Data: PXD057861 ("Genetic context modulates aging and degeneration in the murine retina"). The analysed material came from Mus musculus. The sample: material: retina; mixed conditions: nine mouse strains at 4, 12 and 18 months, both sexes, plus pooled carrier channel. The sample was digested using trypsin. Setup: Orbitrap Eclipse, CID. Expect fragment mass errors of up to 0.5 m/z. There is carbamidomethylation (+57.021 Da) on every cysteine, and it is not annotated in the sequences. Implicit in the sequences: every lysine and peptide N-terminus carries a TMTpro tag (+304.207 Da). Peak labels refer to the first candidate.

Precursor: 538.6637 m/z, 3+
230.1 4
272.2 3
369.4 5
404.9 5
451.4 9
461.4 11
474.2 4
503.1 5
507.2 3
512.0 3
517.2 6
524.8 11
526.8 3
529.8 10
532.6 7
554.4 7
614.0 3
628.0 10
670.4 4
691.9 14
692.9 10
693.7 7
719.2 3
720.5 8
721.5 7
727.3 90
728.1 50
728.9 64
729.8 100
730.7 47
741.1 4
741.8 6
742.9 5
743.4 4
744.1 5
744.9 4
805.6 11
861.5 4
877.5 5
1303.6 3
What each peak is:
mz,ion
507.2,y4
877.5,y7
369.4,b1^2+
404.9,b2^2+
461.4,b3^2+
554.4,b4^2+
628.0,b5^2+
691.9,b6^2+
720.5,b7^2+
Best match: KALWFQGR (confidence 0.90)
PTMs: only the fixed ones | Formula: C64[13C]14H122N16[15N]4O16 | Error: -0.4 ppm | Explained intensity: 12% | Bond coverage: 7 of 7 | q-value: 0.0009 | Measured neutral mass: 1612.969 Da | Stretches of unproven order: none